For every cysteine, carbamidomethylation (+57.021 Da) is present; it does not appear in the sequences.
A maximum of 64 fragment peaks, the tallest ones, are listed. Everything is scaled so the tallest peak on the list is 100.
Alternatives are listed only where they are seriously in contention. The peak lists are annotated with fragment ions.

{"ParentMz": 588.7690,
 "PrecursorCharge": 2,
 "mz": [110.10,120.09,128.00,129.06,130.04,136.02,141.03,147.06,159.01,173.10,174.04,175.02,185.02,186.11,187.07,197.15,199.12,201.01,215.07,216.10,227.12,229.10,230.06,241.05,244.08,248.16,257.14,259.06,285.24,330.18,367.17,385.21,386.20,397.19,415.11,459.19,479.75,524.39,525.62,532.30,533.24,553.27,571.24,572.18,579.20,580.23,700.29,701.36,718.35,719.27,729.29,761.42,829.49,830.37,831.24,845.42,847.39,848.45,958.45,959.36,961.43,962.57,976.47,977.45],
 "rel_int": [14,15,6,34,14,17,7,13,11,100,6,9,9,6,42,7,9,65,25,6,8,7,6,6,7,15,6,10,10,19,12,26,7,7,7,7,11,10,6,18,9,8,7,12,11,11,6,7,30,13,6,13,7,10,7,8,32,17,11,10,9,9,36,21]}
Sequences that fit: unidentified
Observed mass: 1175.523 Da

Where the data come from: The specimen is from Homo sapiens. Recorded for this sample: material: cervical cytology cells (ThinPrep liquid-based sample); method: Orbitrap Fusion, DDA. The enzyme used for digestion was trypsin. MS2 resolution: low (0.5 m/z tolerance).